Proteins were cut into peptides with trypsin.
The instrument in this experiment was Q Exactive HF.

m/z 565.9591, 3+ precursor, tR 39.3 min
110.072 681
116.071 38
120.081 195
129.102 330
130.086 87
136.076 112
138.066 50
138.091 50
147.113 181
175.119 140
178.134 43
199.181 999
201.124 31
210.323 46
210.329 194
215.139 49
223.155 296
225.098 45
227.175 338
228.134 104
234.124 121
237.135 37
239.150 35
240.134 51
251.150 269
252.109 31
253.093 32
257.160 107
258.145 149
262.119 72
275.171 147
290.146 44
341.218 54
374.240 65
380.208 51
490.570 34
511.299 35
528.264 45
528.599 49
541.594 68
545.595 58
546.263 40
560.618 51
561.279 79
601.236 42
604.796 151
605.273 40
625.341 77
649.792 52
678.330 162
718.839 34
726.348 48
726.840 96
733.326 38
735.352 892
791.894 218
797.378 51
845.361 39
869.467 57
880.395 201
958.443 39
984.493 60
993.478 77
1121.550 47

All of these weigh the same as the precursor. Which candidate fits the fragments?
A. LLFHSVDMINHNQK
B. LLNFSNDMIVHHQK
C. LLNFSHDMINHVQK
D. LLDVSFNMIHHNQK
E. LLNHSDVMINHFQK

Pick C, LLNFSHDMINHVQK. Matched b and y ions: 8 for A, 11 for B, 17 for C, 6 for D and 8 for E.

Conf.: 99%
Assigned peaks:
147.113: y(1)+
275.171: y(2)+
138.091: y(2)++
374.240: y(3)+
511.299: y(4)+
625.341: y(5)+
869.467: y(7)+
984.493: y(8)+
1121.550: y(9)+
561.279: y(9)++
604.796: y(10)++
678.330: y(11)++
735.352: y(12)++
490.570: y(12)+++
791.894: y(13)++
528.264: y(13)+++
227.175: b(2)+
341.218: b(3)+
958.443: b(8)+
129.102: y(1)-H2O+
130.086: y(1)-NH3+
257.160: y(2)-H2O+
258.145: y(2)-NH3+
726.348: y(12)-H2O++
726.840: y(12)-NH3++
199.181: a(2)+
225.098: internal-SH
228.134: internal-LN
234.124: internal-NF-CO
237.135: internal-HV
252.109: internal-NH
253.093: internal-HD
262.119: internal-NF
110.072: imm(H)
120.081: imm(F)
528.599: y(13)+++ M+1